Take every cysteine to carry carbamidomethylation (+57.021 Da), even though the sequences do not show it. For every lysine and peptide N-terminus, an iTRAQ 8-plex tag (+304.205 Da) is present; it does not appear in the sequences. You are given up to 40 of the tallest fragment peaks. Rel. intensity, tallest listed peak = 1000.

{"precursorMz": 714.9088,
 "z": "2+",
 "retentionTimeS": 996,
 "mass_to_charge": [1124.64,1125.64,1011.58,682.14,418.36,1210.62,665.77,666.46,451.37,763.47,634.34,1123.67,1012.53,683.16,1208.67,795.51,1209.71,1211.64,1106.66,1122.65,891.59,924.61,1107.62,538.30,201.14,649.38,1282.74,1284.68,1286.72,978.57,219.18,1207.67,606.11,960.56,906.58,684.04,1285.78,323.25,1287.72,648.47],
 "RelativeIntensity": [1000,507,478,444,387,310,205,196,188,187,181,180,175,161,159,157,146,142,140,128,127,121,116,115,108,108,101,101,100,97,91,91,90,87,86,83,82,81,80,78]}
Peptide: LSEEQSK
Certainty: high, 99%
Other candidates: -
Modified residues: only the fixed ones | Elemental formula: C47[13C]14H105N15[15N]2O21 | Calculated monoisotopic mass: 1427.8081 Da | Share of listed intensity explained: 37% | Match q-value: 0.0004 | Order not fixed by the main ion series: none
Annotation:
y1: 451.37
y2: 538.30
y3: 666.46
y4: 795.51
y5: 924.61
y6: 1011.58
b1: 418.36
b3: 634.34
b4: 763.47
b5: 891.59
b6: 978.57
y3-H2O: 648.47
y3-NH3: 649.38
y5-H2O: 906.58
b6-H2O: 960.56
y6 isotope: 1012.53

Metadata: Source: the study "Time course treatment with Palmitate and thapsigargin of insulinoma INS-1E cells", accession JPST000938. Origin (species): Rattus rattus. Sample details: material: INS-1E insulinoma cells; strain: INS-1E. For digestion, trypsin was used. Spectra were acquired by CID fragmentation; the instrument was LTQ Orbitrap Velos. Fragment tolerance: 0.5 m/z.